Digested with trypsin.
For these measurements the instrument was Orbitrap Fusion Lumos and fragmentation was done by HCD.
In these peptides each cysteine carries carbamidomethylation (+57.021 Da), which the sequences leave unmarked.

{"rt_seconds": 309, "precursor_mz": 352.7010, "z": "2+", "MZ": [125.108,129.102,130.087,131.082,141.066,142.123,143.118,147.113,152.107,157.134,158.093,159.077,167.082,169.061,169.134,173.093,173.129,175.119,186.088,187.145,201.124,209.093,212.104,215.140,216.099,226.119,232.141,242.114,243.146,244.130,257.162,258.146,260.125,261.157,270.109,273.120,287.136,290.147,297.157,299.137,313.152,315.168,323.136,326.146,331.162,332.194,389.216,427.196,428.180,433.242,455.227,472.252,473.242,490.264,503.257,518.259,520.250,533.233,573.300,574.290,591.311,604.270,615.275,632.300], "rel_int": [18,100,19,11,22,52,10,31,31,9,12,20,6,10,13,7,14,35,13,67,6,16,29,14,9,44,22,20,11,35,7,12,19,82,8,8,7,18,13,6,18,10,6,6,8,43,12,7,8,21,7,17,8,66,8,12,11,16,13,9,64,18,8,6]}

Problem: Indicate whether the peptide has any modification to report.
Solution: No, nothing to report.

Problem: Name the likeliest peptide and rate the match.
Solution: LTGTANK
Match confidence: 99%

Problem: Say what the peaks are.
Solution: 147.113 y1, 261.157 y2, 332.194 y3, 433.242 y4, 490.264 y5, 591.311 y6, 215.140 b2, 129.102 y1-H2O, 130.087 y1-NH3, 243.146 y2-H2O, 244.130 y2-NH3, 315.168 y3-NH3, 472.252 y5-H2O, 573.300 y6-H2O, 574.290 y6-NH3, 187.145 a2, 242.114 internal TGT-H2O, 260.125 internal TGT, 287.136 internal TAN, 331.162 internal TGTA

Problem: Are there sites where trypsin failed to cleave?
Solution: It has none.

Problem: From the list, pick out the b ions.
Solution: b2.